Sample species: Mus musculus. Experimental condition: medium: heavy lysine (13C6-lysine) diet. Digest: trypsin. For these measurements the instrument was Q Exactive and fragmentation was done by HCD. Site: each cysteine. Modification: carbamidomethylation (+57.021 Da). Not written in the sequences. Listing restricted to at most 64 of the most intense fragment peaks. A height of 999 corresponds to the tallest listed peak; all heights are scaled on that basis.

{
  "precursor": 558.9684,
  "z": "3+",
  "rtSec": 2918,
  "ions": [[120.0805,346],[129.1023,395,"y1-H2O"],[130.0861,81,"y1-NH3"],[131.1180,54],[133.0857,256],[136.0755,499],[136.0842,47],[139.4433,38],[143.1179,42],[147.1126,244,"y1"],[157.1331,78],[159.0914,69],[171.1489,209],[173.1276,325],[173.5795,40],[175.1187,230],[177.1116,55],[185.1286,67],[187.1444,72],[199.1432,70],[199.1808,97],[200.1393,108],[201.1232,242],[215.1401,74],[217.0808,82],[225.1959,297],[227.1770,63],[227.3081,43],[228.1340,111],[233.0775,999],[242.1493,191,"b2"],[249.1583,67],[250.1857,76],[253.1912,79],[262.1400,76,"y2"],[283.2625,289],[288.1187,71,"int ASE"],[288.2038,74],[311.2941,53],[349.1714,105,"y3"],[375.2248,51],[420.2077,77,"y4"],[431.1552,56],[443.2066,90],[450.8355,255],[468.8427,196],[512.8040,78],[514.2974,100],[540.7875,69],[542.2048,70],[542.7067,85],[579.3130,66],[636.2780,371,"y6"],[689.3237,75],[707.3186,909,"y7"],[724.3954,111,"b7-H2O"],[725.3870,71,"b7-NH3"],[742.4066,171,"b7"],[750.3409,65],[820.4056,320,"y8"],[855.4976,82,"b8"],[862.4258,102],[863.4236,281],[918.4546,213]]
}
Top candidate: LQTLATNLLASEASDK
Reliability: near certain, 99%
Also possible: nothing close
Modified residues: none
Molecular formula: C71H123N19O27
Theoretical neutral mass: 1673.8836 Da
Mass error: -0.1 ppm
Explained intensity: 32%
Bonds covered: 9 of 15
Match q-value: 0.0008
Protein: WD repeat-containing protein 7 (Wdr7, Q920I9)
Residues: 648-663
Measured neutral mass: 1673.883 Da
Order not fixed by the main ion series: L1-Q2, T3-N7, S11-E12